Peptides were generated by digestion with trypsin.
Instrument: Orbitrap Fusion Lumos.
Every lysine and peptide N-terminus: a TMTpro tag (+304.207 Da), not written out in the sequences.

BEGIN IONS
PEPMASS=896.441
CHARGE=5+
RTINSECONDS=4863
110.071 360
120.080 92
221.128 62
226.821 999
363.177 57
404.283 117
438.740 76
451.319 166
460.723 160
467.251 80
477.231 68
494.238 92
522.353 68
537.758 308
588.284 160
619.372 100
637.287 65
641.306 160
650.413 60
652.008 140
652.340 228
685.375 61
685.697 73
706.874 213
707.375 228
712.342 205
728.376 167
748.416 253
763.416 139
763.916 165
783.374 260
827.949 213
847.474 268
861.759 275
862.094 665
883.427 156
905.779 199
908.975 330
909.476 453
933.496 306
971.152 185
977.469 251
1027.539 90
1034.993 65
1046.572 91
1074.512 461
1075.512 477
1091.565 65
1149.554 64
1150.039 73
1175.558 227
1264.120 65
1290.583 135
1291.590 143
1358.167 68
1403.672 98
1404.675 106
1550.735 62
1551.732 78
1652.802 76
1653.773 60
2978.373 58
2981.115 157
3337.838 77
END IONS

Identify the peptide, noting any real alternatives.
VASGEAGGITQHIGAYHVETENGMITFLDTPGHAAFTSMR
Certainty: firm

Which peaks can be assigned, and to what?
- b(23)^3 iso1, 862.09
- y(10) iso1, 1075.51
- y(10), 1074.51
- b(16)^2 iso1, 909.48
- H immonium, 110.07
- b(16)^2, 908.98
- y(10)^2, 537.76
- b(8), 933.50
- b(23)^3, 861.76
- y(7), 783.37
- b(5), 748.42
- y(9), 977.47
- b(17)^3 iso1, 652.34
- b(12)^2 iso1, 707.38
- y(11), 1175.56
- b(12)^2, 706.87
- y(6), 712.34
- b(13)^2 iso1, 763.92
- y(8)^2, 460.72
- y(11)^2, 588.28
- y(5), 641.31
- y(12) iso1, 1291.59
- b(17)^3, 652.01
- b(13)^2, 763.42
- y(12), 1290.58
- b(1), 404.28
- y(13) iso1, 1404.68
- b(4), 619.37
- y(13), 1403.67
- y(4), 494.24
- F immonium, 120.08
- b(9), 1046.57
- y(14) iso1, 1551.73
- int(TFLD), 477.23
- y(12)-NH3^2, 637.29
- b(19)^2, 1091.57
- y(14), 1550.74
- int(PGHA), 363.18

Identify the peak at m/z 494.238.
mz=494.238; ion=y(4); description=the last 4 residues (TSMR), charge 1+

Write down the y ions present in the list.
y4, y5, y6, y7, y8, y9, y10, y11, y12, y13 and y14.

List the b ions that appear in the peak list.
b1, b4, b5, b8, b9, b12, b13, b16, b17, b19 and b23.

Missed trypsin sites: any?
Count: 0.